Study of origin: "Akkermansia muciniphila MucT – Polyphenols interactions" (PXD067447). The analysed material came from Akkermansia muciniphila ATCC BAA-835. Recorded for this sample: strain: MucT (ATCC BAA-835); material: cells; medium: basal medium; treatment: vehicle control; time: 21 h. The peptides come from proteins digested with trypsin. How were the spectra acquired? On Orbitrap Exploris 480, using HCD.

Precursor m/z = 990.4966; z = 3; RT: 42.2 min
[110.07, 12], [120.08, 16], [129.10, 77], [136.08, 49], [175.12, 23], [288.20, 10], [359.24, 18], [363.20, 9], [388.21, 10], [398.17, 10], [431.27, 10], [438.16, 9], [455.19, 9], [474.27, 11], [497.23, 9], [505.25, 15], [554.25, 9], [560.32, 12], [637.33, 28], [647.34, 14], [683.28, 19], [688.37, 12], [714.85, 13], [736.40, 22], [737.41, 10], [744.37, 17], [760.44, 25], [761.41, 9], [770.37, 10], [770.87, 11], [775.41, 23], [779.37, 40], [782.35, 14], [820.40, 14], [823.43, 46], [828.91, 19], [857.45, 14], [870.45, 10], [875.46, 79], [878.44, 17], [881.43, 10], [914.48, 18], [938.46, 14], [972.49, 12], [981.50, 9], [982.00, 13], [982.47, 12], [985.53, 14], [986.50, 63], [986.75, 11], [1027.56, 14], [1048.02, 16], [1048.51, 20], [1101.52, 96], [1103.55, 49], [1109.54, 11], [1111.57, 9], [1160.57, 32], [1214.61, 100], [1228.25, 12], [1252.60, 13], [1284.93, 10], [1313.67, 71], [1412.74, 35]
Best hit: YGGLKQLDPMGPNGEVVLDYSVYDAIR [99%]
PTMs: none
Chemical formula: C133H205N33O42S
Error: +1.3 ppm
Matched intensity: 64%
From protein: Nucleotidyl transferase domain-containing protein (Amuc_0031, B2UL89)
Position in protein: 5-31
Taxon: Akkermansia muciniphila
Residues the ladder does not order: Y1-L7, P9-M10, P12-G14
Peaks accounted for: {"y1": 175.12, "y2": 288.20, "y3": 359.24, "y4": 474.27, "y5": 637.33, "y6": 736.40, "y7": 823.43, "y8": 986.50, "y9": 1101.52, "y10": 1214.61, "y11": 1313.67, "y12": 1412.74, "y19^2+": 1048.02, "b7": 760.44, "b8": 875.46, "b10": 1103.55, "b11": 1160.57, "b14^2+": 714.85, "b15^2+": 779.37, "b16^2+": 828.91, "b17^2+": 878.44, "b8-H2O": 857.45, "b15-H2O^2+": 770.37, "b15-NH3^2+": 770.87, "b16-NH3^2+": 820.40, "int. PNGE": 398.17, "Y immonium": 136.08}